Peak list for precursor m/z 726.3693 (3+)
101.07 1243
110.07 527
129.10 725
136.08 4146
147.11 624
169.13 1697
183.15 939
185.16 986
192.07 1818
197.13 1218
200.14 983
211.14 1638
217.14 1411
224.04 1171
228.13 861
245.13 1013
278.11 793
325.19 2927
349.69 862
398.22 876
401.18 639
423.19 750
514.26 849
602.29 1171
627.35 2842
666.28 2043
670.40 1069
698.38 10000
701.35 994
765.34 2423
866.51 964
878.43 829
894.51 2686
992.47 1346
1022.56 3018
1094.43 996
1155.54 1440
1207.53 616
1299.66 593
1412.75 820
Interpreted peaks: [(101.07, "Q immonium"), (129.10, "y1-H2O"), (136.08, "Y immonium"), (147.11, "y1"), (169.13, "internal-PV-CO"), (197.13, "internal-PV"), (200.14, "internal-VQ-CO"), (228.13, "internal-VQ"), (278.11, "internal-YN"), (325.19, "internal-PVQ"), (349.69, "b6++"), (398.22, "b7++"), (401.18, "b3"), (423.19, "y3"), (514.26, "b4"), (627.35, "b5"), (666.28, "y5"), (698.38, "b6"), (701.35, "y6-CH4SO"), (765.34, "y6"), (866.51, "a8"), (878.43, "y7"), (894.51, "b8"), (992.47, "y8"), (1022.56, "b9"), (1155.54, "y9"), (1299.66, "b11"), (1412.75, "b12")]
Proposed peptides:
#1 REDLIAPVQYNLVNEM[+15.9949]EK: very strong
PTMs: oxidation on M16
Molecular formula: C94H153N25O32S
Mass error: +1.2 ppm
Share of listed intensity explained: 79%
Backbone bonds with an ion: 13 of 17
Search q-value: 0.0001
Source protein: Uncharacterized acyl--CoA ligase YtcI (ytcI, C0SPB0)
Residues: 4-21
Organism: Bacillus subtilis
Observed mass: 2176.086 Da

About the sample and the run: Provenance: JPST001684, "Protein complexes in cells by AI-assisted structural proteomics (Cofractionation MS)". This one is from Bacillus subtilis subsp. subtilis str. 168. Sample details: strain: 168. enzyme=trypsin. Data were collected on Q Exactive.